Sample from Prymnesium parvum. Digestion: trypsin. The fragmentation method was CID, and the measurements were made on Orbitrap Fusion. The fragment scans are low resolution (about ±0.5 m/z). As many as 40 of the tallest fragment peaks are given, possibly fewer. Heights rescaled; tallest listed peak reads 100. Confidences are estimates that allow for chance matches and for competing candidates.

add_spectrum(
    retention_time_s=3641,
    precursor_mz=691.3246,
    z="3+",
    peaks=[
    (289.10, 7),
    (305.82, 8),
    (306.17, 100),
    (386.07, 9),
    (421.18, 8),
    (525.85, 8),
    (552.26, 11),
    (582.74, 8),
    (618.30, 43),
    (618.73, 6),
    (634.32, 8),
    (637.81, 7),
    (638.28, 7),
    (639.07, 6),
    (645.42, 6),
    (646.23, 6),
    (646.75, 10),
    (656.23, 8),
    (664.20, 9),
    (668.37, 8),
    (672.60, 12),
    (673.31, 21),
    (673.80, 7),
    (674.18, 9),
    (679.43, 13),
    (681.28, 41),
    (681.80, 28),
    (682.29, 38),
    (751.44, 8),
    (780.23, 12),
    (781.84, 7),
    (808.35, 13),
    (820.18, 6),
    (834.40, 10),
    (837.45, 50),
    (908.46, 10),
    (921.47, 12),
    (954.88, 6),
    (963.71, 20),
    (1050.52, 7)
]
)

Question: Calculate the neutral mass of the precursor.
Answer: Taking the proton mass 1.00728 off the m/z and then multiplying by 3 gives 2070.952 Da.

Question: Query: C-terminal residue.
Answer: It is lysine (K).

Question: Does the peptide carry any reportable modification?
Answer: Yes, it is modified: oxidation on M16.

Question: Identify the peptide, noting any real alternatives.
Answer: HANVTDLGLENAGVEM[+15.9949]SGNK
Estimated confidence: near certain, 99%

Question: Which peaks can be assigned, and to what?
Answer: 306.17 = b3-NH3 | 525.85 = b10 2+ | 552.26 = y5 | 582.74 = b11 2+ | 618.30 = b12 2+ | 637.81 = b13-H2O 2+ | 638.28 = b6 | 646.75 = b13 2+ | 664.20 = y6-NH3 | 681.28 = y6 | 751.44 = b7 | 780.23 = y7 | 808.35 = b8 | 834.40 = b16 2+ | 837.45 = y8 | 908.46 = y9 | 921.47 = b9 | 963.71 = b19 2+ | 1050.52 = b10

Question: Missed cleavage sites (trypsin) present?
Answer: Zero missed sites.

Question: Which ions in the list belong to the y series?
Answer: y5, y6, y7, y8 and y9.